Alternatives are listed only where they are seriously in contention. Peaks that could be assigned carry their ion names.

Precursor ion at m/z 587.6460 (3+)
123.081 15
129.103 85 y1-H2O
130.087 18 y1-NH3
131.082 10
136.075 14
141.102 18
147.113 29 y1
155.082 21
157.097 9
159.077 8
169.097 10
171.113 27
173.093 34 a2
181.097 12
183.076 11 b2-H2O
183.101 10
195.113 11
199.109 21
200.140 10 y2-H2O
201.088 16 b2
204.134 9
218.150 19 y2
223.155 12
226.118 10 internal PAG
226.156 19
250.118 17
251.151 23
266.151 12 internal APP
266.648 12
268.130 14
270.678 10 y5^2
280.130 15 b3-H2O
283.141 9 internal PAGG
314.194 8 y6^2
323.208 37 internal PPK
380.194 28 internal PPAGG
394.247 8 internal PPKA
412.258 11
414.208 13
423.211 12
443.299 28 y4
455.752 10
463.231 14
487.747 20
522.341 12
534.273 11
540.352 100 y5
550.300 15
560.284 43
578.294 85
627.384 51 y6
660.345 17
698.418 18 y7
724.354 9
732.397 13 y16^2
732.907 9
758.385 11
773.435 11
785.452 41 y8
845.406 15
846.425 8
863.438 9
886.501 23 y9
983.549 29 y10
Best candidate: EAPPAGGPTPTSASPPKAK (99%)
PTMs: none
Molecular formula: C77H125N21O26
Calculated mass: 1759.9105 Da
Precursor error: +3.2 ppm
Share of listed intensity explained: 51%
Bonds covered: 11 of 18
From protein: Outer membrane protein beta-barrel domain-containing protein (NITMOv2_4554, A0A0K2GJ06)
Neutral mass: 1759.916 Da
Cleavage: one end was not made by the enzyme
Stretches of unproven order: E1-A2, P4-T9, P16-K17

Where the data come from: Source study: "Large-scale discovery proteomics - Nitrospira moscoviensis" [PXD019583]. Source species: Nitrospira moscoviensis. Sample details: strain: M-1; genome: NZ_CP011801.1; material: cells; medium: NOB mineral salts medium with nitrite; setting: membrane bioreactor, steady state; extract: membrane protein fraction (DDM solubilised). The digesting enzyme was trypsin. Mass spectrometer used: Q Exactive.